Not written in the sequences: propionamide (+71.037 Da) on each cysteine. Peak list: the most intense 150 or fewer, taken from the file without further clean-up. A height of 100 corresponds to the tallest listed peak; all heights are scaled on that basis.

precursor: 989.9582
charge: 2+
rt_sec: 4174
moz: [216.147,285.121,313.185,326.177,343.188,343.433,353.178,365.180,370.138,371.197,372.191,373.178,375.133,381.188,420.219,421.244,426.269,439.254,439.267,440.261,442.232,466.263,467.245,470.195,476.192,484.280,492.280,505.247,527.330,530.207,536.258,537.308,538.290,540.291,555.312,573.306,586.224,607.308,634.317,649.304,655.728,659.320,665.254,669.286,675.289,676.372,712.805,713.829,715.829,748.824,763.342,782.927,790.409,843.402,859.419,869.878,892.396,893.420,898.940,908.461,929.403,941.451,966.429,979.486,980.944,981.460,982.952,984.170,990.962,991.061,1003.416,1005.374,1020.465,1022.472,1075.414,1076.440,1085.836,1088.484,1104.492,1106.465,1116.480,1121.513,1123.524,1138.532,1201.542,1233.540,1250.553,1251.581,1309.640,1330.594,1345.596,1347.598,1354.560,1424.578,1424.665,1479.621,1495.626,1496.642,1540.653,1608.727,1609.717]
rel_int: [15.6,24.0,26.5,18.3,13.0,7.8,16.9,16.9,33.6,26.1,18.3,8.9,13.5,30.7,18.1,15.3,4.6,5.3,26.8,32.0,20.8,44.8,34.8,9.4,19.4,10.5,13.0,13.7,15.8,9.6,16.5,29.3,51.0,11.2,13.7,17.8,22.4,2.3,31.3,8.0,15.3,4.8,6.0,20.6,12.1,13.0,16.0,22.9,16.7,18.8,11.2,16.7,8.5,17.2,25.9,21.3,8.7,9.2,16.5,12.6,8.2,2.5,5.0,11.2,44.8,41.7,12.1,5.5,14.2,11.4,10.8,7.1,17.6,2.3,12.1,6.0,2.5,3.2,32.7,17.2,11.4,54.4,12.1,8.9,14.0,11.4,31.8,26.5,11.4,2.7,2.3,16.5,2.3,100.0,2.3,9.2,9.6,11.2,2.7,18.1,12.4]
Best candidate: QLELACETQEEVDSWK
Reliability: confident
Mods: only the fixed ones
Molecular formula: C84H131N21O32S
Error: +1.5 ppm
Intensity explained: 41%
Cleavages seen: 9 of 15
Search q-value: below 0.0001
Source protein: Dynamin-1 (DNM1, Q05193)
Peaks accounted for: b3-H2O at 353.18, b3 at 371.20, internal ACE at 375.13, y3 at 420.22, b4-H2O at 466.26, b4-NH3 at 467.25, b4 at 484.28, b5-H2O at 537.31, b5-NH3 at 538.29, b5 at 555.31, y5 at 634.32, y11²⁺ at 712.81, y7 at 892.40, b8-H2O at 941.45, precursor-H2O²⁺ at 980.94, precursor-NH3²⁺ at 981.46, y8 at 1020.47, y9-NH3 at 1104.49, y9 at 1121.51, y10-NH3 at 1233.54, y10 at 1250.55, b11 at 1345.60, y11 at 1424.58, y12 at 1495.63, y12 iso1 at 1496.64, y13 at 1608.73, y13 iso1 at 1609.72

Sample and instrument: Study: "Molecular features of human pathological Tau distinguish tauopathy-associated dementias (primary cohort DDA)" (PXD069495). This one is from Homo sapiens. Recorded for this sample: material: cerebral cortex; clinical group: Alzheimer disease; extract: sarkosyl-insoluble fraction. Cleaved with trypsin. What were the spectra measured on? timsTOF Pro.